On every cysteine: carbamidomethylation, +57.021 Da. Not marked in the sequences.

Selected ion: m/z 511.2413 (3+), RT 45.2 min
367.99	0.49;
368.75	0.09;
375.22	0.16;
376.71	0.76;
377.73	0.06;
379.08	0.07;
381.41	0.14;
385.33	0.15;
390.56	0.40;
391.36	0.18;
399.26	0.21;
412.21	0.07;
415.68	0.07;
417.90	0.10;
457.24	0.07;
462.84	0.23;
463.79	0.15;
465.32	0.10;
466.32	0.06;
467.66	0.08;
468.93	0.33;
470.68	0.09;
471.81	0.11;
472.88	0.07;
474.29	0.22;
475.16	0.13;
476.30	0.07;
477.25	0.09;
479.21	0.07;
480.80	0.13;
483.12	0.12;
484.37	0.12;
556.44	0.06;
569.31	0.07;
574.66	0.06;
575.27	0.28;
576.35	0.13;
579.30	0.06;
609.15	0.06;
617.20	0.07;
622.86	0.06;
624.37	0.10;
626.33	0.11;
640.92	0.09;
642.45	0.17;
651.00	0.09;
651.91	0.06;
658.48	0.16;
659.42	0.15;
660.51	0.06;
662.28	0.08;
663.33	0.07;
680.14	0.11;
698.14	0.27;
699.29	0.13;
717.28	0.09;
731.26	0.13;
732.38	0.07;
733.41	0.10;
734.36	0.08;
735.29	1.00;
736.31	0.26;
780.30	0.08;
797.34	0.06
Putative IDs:
* EHYPNGVCTVYGK[+8.0142] [0.99]
Theoretical neutral mass: 1530.7017 Da | Precursor mass error: +0.3 ppm | Share of listed intensity explained: 37% | Bonds covered: 5 of 12 | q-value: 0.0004 | Measured neutral mass: 1530.702 Da
Annotation:
375.22: y3
474.29: y4
575.27: y5
735.29: y6
367.99: y6++
417.90: y7++
698.14: b6
797.34: b7
399.26: b7++
479.21: b8++
579.30: b10++
457.24: y4-NH3
412.21: b3-H2O
576.35: y5 isotope
699.29: b6 isotope
736.31: y6 isotope

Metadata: Sample from Homo sapiens. Experimental condition: strain: RPE-1; material: cell lysate; extract: GFP nanotrap immunoprecipitation; silac channels: GFP (light), GFP-SNX3 (medium), GFP-SNX12 (heavy). The sample was digested using trypsin. Measured on LTQ Orbitrap Velos (CID). The fragment scans are low resolution (about ±0.5 m/z).